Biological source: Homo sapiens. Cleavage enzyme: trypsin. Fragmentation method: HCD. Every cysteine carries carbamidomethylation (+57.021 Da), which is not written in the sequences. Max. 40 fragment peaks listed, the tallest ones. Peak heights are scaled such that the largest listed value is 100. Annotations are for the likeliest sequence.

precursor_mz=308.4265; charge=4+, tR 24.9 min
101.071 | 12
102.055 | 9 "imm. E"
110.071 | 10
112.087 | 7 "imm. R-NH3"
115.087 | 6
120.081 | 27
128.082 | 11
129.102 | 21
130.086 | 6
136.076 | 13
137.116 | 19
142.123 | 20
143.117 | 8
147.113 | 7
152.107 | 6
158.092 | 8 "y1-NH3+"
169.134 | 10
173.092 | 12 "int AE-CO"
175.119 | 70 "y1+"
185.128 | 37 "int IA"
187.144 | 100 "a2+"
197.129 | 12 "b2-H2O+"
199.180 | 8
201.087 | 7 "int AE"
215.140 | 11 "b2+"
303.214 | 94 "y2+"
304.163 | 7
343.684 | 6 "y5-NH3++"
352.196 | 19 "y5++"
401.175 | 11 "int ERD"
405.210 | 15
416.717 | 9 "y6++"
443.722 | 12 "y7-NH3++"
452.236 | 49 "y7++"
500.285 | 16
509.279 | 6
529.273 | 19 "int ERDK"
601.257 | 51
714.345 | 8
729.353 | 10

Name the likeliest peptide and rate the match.
LTIAEERDKR (99%)

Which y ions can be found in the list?
y1, y2, y5, y6 and y7.

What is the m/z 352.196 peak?
That's y5++ at m/z 352.196, in other words the last 5 residues (ERDKR), charge 2+.